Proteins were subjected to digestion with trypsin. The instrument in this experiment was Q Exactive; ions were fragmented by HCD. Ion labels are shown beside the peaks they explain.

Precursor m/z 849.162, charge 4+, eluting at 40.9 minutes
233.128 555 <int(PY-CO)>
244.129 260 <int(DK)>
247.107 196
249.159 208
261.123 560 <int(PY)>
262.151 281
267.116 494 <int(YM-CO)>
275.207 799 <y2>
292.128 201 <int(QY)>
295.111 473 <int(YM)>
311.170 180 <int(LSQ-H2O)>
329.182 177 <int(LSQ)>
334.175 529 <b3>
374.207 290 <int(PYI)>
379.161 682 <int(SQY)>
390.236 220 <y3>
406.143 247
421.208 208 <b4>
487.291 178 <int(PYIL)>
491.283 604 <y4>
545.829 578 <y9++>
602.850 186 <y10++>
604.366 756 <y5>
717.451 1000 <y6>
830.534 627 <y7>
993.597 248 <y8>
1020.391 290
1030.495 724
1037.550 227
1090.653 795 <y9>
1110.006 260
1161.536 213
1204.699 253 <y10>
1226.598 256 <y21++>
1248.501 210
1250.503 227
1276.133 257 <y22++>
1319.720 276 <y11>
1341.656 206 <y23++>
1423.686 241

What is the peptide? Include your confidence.
GYLSQYMVTDNDKMEADLDNPYILITDKK (0.99)

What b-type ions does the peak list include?
b3 and b4.

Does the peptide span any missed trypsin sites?
Missed cleavages: 2; C-terminal to K13 and K28.